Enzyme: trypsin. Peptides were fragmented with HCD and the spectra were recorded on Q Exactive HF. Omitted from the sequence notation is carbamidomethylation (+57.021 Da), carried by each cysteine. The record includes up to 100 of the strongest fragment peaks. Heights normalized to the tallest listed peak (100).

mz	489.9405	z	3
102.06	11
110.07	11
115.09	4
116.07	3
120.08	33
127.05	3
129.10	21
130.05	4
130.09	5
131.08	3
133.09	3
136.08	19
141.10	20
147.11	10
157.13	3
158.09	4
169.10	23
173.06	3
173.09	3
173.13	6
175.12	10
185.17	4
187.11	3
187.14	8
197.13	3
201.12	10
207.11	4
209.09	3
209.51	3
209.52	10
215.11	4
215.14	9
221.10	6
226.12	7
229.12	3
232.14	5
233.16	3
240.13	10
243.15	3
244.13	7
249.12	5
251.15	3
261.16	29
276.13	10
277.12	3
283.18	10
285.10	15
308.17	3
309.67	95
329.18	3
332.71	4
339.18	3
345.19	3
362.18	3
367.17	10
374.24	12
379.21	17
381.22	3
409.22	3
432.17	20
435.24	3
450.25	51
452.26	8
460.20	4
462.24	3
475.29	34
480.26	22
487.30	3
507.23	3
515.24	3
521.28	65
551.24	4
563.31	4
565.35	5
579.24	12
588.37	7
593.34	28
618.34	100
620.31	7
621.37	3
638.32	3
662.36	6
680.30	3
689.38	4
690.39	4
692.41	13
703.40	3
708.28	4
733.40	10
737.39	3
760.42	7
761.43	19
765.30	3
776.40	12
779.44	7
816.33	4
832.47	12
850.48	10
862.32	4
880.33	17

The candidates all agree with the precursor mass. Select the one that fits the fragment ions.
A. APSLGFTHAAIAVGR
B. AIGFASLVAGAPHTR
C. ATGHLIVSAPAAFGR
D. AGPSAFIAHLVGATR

Answer: C
Matched fragment ions of the b and y series: 3 for A, 2 for B, 17 for C and 2 for D.

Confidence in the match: 0.99
Peaks accounted for: {"110.07": "imm(H)", "120.08": "imm(F)", "141.10": "int AP-CO", "158.09": "y1-NH3", "169.10": "int AP", "173.09": "b2", "175.12": "y1", "187.11": "int VS", "215.11": "y2-NH3", "232.14": "y2", "240.13": "int APA", "251.15": "int HL", "308.17": "int GHL", "309.67": "y6(2+)", "339.18": "a4", "345.19": "y7(2+)", "362.18": "y3-NH3", "367.17": "b4", "379.21": "y3", "381.22": "b8-H2O(2+)", "409.22": "int TGHL", "450.25": "y4", "452.26": "a5", "462.24": "b5-H2O", "480.26": "b5", "521.28": "y5", "565.35": "a6", "593.34": "b6", "618.34": "y6", "689.38": "y7", "692.41": "b7", "761.43": "b8-H2O", "776.40": "y8", "779.44": "b8", "832.47": "b9-H2O", "850.48": "b9"}
Likely also present: M(+15.99)HFFEGDITINK, charge 3, m/z 489.90; its peaks: y1 147.11, y2 261.16, b2 285.10, y3 374.24, b3 432.17, y4 475.29, b4 579.24, y5 588.37, y6 703.40, b5 708.28, y7 760.42, b6 765.30, b7 880.33